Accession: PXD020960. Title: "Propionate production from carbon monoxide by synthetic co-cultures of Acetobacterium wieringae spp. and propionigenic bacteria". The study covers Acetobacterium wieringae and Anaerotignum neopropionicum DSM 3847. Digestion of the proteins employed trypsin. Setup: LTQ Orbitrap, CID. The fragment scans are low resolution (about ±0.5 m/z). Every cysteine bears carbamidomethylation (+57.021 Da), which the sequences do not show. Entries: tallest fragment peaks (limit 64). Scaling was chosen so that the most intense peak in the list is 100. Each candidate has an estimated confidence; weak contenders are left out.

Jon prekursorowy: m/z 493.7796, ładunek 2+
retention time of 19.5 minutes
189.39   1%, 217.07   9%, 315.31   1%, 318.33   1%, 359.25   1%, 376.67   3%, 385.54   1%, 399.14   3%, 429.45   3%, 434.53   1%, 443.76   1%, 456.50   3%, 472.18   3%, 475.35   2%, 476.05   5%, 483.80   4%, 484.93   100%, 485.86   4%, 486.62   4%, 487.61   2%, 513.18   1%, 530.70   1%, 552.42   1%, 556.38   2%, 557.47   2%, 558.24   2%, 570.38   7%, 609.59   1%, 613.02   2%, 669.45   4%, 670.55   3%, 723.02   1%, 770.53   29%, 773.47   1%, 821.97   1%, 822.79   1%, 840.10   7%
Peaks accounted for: y(3) +IVK = 359.25; y(5) +NP = 570.38; y(6) +V = 669.45; y(7) +T = 770.53; b(2) +SE = 217.07; b(4)-H2O = 399.14; precursor-H2O++ = 484.93
Call: SETVNPIVK
Confidence: 99%
Other possibilities: none found
Mods: none; Chemical formula: C43H75N11O15; Calculated mass: 985.5444 Da; Precursor mass error: +0.2 ppm; Backbone bonds with an ion: 4 of 8; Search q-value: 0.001; Measured neutral mass: 985.545 Da; Residues the ladder does not order: S1-E2, N5-P6, I7-K9